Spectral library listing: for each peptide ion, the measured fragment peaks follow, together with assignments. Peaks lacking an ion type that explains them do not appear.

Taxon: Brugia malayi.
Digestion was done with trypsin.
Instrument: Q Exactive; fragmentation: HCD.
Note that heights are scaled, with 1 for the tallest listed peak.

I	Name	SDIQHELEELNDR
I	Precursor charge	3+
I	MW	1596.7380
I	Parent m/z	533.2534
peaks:
101.071 0.09 [imm(Q)]
102.055 0.31 [imm(E)]
110.071 1.00 [imm(H)]
112.087 0.09 [imm(R-NH3)]
158.092 0.11 [y1-NH3+]
175.070 0.43 [a2+]
175.118 0.79 [y1+]
203.065 0.37 [b2+]
215.138 0.11 [int(EL-CO)]
225.122 0.10 [int(EL-H2O)]
239.113 0.11 [int(HE-CO)]
241.080 0.09 [int(EE-H2O)]
243.133 0.10 [int(EL)]
249.097 0.50 [int(HE-H2O)]
259.091 0.10 [int(EE)]
267.107 0.24 [int(HE)]
273.118 0.08 [y2-NH3+]
290.144 0.13 [y2+]
355.656 0.09 [b6++]
387.159 0.17 [y3-NH3+]
404.186 0.62 [y3+]
476.719 0.10 [b8++]
508.250 0.14 [int(IQHE)]
517.270 0.61 [y4+]
541.241 0.08 [b9++]
577.773 0.20 [y9++]
632.797 0.16 [y10-H2O++]
633.294 0.22 [y10-NH3++]
646.312 0.59 [y5+]
689.335 0.08 [y11-H2O++]
692.296 0.08 [b6-H2O+]
698.343 0.48 [y11++]
710.309 0.30 [b6+]
755.856 0.16 [y12++]
757.340 0.11 [y6-H2O+]
775.354 0.45 [y6+]
823.388 0.20 [b7+]
888.433 0.21 [y7+]
952.432 0.10 [b8+]
1017.482 0.17 [y8+]
1081.471 0.14 [b9+]
Confidence in the match: 0.99

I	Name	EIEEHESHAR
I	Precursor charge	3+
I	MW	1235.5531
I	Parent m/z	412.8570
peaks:
102.055 0.20 [a1+]
110.071 1.00 [imm(H)]
112.087 0.05 [imm(R-NH3)]
158.092 0.09 [y1-NH3+]
175.118 0.31 [y1+]
192.111 0.04 [y3++]
209.103 0.05 [int(HA)]
215.138 0.17 [a2+]
225.097 0.11 [int(SH)]
225.122 0.05 [b2-H2O+]
229.129 0.04 [y2-NH3+]
239.113 0.05 [int(EH-CO)]
246.155 0.15 [y2+]
249.097 0.14 [int(EH-H2O)]
267.107 0.12 [int(EH)]
296.134 0.03 [int(SHA)]
336.130 0.05 [int(HES-H2O)]
354.139 0.04 [int(HES)]
368.676 0.15 [y6++]
378.139 0.14 [int(EEH-H2O)]
383.214 0.09 [y3+]
396.150 0.04 [int(EEH)]
406.853 0.21 [prec-H2O+++]
424.191 0.10 [y7-H2O++]
433.197 0.06 [y7++]
470.245 0.20 [y4+]
488.714 0.17 [y8-H2O++]
497.719 0.10 [y8++]
581.275 0.04 [y5-H2O+]
599.287 0.25 [y5+]
Confidence in the match: 0.99